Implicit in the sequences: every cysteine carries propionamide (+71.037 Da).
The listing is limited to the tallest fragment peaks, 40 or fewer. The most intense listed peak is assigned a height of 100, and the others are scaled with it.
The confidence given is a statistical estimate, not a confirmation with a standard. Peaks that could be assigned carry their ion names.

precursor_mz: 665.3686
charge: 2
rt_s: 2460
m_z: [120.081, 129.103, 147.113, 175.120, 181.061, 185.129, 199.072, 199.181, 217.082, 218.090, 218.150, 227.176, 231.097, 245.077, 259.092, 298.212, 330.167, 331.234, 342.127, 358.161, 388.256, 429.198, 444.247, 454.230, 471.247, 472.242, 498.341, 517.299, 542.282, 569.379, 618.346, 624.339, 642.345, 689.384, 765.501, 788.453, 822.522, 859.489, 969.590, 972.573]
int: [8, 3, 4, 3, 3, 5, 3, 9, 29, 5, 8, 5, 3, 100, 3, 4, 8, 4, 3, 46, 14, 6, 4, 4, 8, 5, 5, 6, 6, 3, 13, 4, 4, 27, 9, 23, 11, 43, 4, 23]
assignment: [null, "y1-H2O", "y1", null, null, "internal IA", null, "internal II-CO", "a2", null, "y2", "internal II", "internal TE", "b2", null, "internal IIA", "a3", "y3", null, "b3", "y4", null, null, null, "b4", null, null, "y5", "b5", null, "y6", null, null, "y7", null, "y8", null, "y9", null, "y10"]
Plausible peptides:
1) DEIIAVATEGLAK: 99%
Calculated monoisotopic mass: 1328.7187 Da | Intensity explained: 82% | Measured neutral mass: 1328.723 Da

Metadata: Protease: trypsin. Source instrument: Q Exactive.